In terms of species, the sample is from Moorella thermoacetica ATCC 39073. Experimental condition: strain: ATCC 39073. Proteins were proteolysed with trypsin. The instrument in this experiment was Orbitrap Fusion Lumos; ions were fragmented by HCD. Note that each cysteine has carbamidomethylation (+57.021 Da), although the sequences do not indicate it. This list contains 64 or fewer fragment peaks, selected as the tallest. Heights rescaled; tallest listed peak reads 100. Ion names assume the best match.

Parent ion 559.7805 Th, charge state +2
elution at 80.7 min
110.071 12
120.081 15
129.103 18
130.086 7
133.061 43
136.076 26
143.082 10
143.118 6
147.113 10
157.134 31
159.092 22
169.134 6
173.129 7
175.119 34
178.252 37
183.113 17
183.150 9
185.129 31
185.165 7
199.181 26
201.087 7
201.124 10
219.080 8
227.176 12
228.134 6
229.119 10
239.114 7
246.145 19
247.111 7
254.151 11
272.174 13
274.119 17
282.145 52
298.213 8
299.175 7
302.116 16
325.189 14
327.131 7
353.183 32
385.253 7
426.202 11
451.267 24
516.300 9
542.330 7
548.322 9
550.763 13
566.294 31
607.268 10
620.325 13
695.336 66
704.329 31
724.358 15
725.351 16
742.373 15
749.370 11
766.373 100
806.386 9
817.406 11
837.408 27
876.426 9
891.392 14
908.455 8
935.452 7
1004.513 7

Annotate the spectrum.
175.12 (y1) | 451.27 (y3) | 566.29 (y4) | 695.34 (y5) | 766.37 (y6) | 837.41 (y7) | 908.46 (y8) | 282.15 (b3) | 353.18 (b4) | 183.11 (a2) | 254.15 (a3) | 325.19 (a4) | 136.08 (immonium Y)

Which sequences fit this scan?
1) [-17.0265]-QVAAAEDYLR: 0.99
Likely also present: IALIAPAWHDPLWESEKEK/4 at m/z 559.05, with 147.11 (y1) | 185.13 (b2) | 298.21 (b3) | 620.33 (y5) | 749.37 (y6) | 935.45 (y7)